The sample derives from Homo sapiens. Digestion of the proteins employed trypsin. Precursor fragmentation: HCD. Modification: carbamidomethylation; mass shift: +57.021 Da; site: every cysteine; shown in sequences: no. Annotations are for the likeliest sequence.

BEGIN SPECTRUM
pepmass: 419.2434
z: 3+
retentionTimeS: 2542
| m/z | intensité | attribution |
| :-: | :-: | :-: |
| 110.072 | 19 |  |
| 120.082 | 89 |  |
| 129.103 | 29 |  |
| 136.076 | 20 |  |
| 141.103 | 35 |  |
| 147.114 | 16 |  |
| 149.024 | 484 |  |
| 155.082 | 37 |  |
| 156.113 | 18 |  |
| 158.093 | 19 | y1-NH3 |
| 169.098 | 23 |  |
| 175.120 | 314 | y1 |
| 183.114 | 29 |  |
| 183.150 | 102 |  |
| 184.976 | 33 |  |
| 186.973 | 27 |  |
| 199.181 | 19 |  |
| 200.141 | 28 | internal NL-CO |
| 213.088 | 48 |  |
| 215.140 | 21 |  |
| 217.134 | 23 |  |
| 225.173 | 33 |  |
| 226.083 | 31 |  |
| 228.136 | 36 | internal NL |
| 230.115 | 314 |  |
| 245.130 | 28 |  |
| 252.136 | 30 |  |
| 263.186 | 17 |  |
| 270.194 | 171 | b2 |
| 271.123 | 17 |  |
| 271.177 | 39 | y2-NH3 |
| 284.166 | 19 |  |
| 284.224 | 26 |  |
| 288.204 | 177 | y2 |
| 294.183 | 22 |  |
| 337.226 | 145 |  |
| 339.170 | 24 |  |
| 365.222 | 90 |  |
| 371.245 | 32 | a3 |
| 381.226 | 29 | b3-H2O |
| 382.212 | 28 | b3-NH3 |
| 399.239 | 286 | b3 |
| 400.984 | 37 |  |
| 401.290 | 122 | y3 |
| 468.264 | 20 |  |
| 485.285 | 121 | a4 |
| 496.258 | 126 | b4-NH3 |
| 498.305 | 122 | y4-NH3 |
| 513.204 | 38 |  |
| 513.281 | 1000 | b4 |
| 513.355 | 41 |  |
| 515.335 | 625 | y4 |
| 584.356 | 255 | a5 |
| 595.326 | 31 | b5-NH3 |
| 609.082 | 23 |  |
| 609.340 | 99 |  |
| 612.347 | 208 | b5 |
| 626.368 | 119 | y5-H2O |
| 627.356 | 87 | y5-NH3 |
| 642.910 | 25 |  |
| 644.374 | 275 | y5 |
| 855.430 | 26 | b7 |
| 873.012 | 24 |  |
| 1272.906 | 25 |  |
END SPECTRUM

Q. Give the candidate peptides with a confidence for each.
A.
- RLENVENLLR, probability 99%

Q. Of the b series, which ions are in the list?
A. b2, b3, b4, b5 and b7.

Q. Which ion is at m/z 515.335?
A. m/z 515.335 is y4: the last 4 residues (NLLR), charge 1+.

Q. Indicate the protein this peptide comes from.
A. Zinc finger protein 212 (ZNF212, Q9UDV6), residues 110 to 119 (shared; other genes: 2).